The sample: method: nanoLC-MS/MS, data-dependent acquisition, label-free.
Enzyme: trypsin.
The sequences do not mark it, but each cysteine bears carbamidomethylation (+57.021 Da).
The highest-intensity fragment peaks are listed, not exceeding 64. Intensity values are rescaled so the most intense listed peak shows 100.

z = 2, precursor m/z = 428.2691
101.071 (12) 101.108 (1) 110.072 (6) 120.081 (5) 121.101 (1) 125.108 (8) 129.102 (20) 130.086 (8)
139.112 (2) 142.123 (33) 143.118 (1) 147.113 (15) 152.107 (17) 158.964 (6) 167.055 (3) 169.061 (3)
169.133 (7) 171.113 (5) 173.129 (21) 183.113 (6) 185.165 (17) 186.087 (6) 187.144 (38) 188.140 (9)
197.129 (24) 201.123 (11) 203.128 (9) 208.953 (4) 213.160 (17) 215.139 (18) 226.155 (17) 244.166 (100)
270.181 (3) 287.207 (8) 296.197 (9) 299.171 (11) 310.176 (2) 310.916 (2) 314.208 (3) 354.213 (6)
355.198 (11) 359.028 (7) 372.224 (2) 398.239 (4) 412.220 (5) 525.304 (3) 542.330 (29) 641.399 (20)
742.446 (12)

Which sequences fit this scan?
LTVNAPIK
How sure: fairly confident, 85%
Competing matches: LTVNAIPK [doubtful, 10%]

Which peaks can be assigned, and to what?
101.11	immonium K
129.10	y(1)-H2O
130.09	y(1)-NH3
147.11	y(1)
187.14	a(2)
197.13	b(2)-H2O
215.14	b(2)
296.20	b(3)-H2O
314.21	b(3)
525.30	y(5)-NH3
542.33	y(5)
641.40	y(6)
742.45	y(7)

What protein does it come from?
A-kinase anchor protein SPHKAP (Sphkap, P0C6C0), residues 1230 to 1237.

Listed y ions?
y1, y5, y6 and y7.